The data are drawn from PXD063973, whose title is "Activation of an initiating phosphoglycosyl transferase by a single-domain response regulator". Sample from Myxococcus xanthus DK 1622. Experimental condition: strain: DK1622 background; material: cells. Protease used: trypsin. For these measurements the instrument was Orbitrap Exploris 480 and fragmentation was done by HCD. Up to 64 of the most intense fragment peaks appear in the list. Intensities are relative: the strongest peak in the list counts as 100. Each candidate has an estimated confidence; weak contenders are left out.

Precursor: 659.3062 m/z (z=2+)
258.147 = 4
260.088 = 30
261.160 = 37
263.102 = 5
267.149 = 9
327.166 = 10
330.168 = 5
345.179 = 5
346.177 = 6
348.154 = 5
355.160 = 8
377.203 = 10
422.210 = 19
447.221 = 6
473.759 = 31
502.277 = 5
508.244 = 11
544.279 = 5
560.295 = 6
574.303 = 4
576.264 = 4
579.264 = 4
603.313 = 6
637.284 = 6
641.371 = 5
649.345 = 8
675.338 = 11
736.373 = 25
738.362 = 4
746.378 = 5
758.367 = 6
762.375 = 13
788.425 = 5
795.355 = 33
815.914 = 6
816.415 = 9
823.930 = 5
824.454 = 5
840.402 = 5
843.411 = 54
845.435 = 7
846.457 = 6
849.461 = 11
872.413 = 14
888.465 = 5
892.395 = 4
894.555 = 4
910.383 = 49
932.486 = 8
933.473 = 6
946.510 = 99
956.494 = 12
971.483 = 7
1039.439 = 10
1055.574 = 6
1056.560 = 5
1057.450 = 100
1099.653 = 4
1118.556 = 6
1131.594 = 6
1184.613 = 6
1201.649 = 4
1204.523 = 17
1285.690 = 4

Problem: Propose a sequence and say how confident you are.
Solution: LFFDGTEMTEK (confidence 0.99)

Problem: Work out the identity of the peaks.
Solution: 258.147 [y2-H2O], 261.160 [b2], 377.203 [y3], 508.244 [y4], 637.284 [y5], 795.355 [y7], 910.383 [y8], 1039.439 [y9-H2O], 1057.450 [y9], 1204.523 [y10]
Probably co-isolated: DGSLPLSFAQQR (2+, m/z 659.84): 260.088 [b3], 502.277 [y4], 649.345 [y5], 736.373 [y6], 849.461 [y7], 946.510 [y8]